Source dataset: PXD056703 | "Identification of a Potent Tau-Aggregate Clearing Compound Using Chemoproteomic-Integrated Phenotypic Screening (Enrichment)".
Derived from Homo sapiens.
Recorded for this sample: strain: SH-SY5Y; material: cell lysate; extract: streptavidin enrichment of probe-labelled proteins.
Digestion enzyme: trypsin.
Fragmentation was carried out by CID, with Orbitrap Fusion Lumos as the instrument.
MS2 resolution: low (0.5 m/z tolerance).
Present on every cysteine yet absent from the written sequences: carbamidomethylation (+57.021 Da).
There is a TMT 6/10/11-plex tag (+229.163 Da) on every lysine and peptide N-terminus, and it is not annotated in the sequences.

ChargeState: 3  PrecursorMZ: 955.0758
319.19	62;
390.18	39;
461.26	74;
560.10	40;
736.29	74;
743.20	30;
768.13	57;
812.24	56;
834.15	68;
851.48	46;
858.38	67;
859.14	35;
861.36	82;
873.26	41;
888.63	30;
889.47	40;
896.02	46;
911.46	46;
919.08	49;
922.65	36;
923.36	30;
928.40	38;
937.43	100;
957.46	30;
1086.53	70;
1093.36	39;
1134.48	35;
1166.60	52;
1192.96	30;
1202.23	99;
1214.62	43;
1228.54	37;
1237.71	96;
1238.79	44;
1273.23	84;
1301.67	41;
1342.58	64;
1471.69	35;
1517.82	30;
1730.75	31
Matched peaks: 319.19 = y3 +GSR, 390.18 = y4 +A, 461.26 = y5 +A, 1134.48 = y11, 889.47 = y16++, 858.38 = b8, 957.46 = b9 +V, 1086.53 = b10 +E, 1214.62 = b11 +Q, 1342.58 = b12 +Q, 1471.69 = b13 +E, 736.29 = b13++, 923.36 = b16++ +EED, 1166.60 = b20++, 1202.23 = b21++ +A, 1237.71 = b22++ +A, 1273.23 = b23++ +A, 1301.67 = b24++ +G, 1192.96 = b21-H2O++, 1228.54 = b22-H2O++
Possible sequences:
* GGPGGGMDVEQQEEEDNDEEAAAGSR	0.90
Calculated monoisotopic mass: 2862.2049 Da
Backbone bonds with an ion: 13 of 25
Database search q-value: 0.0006
Protein match: BLOC-1-related complex subunit 6 (BORCS6, Q96GS4)
Position in protein: 129-154
Protein's organism: Homo sapiens
Measured neutral mass: 2862.206 Da
Order not shown by the fragments: G1-D8, N17-E20, S25-R26